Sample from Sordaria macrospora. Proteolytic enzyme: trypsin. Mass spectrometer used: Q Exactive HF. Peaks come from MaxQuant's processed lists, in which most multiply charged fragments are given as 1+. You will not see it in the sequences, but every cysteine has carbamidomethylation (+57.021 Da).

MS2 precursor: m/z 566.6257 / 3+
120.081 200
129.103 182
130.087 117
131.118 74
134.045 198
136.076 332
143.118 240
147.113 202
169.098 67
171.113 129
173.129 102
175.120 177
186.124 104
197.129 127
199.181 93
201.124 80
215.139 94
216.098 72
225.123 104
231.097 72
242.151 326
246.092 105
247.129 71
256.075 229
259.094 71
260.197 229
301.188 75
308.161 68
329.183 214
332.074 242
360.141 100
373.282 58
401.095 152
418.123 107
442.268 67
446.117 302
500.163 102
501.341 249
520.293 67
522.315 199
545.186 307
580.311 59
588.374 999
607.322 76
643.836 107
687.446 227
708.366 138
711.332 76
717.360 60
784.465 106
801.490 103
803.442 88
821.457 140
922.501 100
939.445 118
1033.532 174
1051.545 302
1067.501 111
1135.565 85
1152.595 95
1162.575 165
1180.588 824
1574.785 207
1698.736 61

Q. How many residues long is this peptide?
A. A total of 15 residues.

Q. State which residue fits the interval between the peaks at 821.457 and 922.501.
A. Between the peaks lies a gap of 101.044, matching threonine (T), for which the residue mass is 101.048.

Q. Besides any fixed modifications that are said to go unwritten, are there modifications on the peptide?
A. None.

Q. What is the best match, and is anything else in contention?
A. IQVEHTITEEITGID
Confidence: almost certain, 99%

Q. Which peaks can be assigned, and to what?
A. 1180.588 is b10; 242.151 is b2; 1051.545 is b9; 134.045 is y1; 1033.532 is b9-H2O; 1162.575 is b10-H2O; 821.457 is b7; 708.366 is b6; 225.123 is b2-NH3; 360.141 is internal-TEE; 922.501 is b8; 1152.595 is a10; 803.442 is b7-H2O; 607.322 is b5; 247.129 is y2

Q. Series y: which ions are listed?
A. y1 and y2.

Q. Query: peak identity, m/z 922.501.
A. mz=922.501; ion=b8; description=the first 8 residues (IQVEHTIT), charge 1+